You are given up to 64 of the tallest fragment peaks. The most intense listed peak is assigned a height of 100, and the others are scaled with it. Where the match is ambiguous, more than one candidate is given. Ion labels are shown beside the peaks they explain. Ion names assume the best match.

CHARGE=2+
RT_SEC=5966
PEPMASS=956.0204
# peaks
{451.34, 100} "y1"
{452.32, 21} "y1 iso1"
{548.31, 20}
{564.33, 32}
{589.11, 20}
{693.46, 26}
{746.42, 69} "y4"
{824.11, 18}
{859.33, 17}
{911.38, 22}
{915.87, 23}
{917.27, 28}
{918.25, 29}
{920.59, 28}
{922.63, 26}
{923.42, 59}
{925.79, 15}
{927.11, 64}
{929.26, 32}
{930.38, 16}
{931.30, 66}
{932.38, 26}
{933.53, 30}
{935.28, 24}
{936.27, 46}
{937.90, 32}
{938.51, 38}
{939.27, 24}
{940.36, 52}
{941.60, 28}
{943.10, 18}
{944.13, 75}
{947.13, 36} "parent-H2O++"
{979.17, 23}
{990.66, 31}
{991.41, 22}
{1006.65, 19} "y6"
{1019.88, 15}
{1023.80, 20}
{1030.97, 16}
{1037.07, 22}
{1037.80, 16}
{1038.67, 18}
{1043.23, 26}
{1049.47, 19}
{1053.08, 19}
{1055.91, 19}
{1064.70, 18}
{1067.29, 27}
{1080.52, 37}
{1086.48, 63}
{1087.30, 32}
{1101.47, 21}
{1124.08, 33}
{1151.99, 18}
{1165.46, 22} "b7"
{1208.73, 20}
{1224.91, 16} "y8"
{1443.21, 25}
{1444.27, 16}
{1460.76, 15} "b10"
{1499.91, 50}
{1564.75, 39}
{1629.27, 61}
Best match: [+304.2071]-TNS[+79.9663]MSFLPVVK[+304.2071] (moderate, 70%); or [+304.2071]-T[+79.9663]NSMSFLPVVK[+304.2071] (very low, 10%); or [+304.2071]-TNSMS[+79.9663]FLPVVK[+304.2071] (very low, 10%)
Positional isomers that this scan does not fully resolve.
Protein: Nesprin-2 (Syne2, Q6ZWQ0) | Location: 4094-4104 | Species: Mus musculus | Precursor neutral mass: 1910.026 Da

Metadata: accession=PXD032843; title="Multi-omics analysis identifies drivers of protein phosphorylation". Organism(s): Mus musculus. Protease for the digest: trypsin. Fragmentation was done with CID. Fragment masses are of low resolution, good to about 0.5 m/z.